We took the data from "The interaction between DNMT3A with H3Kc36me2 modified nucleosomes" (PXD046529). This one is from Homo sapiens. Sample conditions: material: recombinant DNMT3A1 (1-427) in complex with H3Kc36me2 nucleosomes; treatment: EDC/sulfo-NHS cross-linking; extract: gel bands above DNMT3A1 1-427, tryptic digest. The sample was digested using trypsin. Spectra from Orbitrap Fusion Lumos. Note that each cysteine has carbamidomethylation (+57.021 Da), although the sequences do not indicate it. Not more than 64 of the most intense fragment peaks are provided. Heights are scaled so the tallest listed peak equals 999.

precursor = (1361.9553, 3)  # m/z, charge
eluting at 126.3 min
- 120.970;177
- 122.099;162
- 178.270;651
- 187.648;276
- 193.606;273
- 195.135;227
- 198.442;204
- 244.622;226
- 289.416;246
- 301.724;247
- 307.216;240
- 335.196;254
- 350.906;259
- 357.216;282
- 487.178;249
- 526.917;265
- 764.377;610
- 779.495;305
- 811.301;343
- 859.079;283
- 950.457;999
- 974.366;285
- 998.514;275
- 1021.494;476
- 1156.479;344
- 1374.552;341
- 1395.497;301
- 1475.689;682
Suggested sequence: unidentified
Neutral mass: 4082.844 Da